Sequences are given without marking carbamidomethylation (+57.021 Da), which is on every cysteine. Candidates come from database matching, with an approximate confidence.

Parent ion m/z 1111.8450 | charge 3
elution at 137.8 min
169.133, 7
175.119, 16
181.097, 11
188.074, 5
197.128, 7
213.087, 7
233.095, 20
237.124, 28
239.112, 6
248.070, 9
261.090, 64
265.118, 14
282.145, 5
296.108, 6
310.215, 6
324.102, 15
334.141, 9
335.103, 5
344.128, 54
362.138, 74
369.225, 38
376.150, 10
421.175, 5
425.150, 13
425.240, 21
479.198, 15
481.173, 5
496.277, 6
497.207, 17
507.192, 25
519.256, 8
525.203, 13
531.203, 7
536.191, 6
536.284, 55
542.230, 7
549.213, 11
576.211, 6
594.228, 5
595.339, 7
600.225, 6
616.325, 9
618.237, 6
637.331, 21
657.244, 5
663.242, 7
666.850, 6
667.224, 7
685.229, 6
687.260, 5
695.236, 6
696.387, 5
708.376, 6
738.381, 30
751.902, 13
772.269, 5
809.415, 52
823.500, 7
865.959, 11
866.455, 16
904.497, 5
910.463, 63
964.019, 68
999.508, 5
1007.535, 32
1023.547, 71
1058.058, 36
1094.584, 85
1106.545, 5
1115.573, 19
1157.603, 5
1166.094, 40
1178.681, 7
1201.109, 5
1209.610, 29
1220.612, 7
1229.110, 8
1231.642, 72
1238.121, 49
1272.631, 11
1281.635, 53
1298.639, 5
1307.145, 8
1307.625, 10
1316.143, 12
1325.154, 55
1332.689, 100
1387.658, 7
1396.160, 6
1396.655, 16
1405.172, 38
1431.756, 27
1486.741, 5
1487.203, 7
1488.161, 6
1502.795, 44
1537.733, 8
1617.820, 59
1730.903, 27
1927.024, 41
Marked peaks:
175.119  y1 +R
536.284  y4 +PYT
637.331  y5 +T
738.381  y6 +T
809.415  y7 +A
910.463  y8 +T
1023.547  y9 +L
1094.584  y10 +A
1231.642  y11 +H
616.325  y11++
1332.689  y12 +T
666.850  y12++
1431.756  y13 +V
1502.795  y14 +A
751.902  y14++
1617.820  y15 +D
1730.903  y16 +I
865.959  y16++
1927.024  y18 +PV
964.019  y18++
1007.535  y19++ +S
1058.058  y20++ +T
1115.573  y21++ +D
1166.094  y22++ +T
1209.610  y23++ +S
1238.121  y24++ +G
1281.635  y25++ +S
1325.154  y26++ +S
1405.172  y27++ +C
261.090  b2 +ME
362.138  b3 +T
525.203  b4 +Y
685.229  b5 +C
772.269  b6 +S
519.256  y4-NH3
1201.109  y23-NH3++
1229.110  y24-H2O++
1272.631  y25-H2O++
1316.143  y26-H2O++
1396.160  y27-H2O++
1396.655  y27-NH3++
344.128  b3-H2O
507.192  b4-H2O
667.224  b5-H2O
233.095  a2
334.141  a3
497.207  a4
169.133  internal PV-CO
197.128  internal PV
237.124  internal TY-CO
239.112  internal TH
248.070  internal CS
265.118  internal TY
296.108  internal YC-CO
310.215  internal PVI
324.102  internal YC
335.103  internal CSS
425.150  internal TYC
425.240  internal PVID
496.277  internal PVIDA
866.455  y16++ isotope
Putative peptide: METYCSSGSTDTSPVIDAVTHALTATTPYTR
Probability: 99%
Not ruled out: none
Mods: only the fixed ones | Molecular formula: C140H221N37O53S2 | Error: -1.4 ppm | Share of listed intensity explained: 86% | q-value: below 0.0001 | Protein's organism: Homo sapiens | Precursor neutral mass: 3332.513 Da

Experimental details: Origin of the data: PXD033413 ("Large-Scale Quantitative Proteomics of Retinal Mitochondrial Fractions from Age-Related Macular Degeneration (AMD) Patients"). The sample derives from Homo sapiens. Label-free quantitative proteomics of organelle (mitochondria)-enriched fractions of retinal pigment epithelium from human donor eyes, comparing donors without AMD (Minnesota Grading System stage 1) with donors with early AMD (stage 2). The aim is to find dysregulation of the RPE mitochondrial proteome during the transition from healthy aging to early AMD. Experimental condition: material: retinal pigment epithelium, organelle-enriched fraction; clinical group: early AMD (Minnesota Grading System stage 2). Proteolysis: trypsin. These spectra were measured on Orbitrap Fusion Lumos.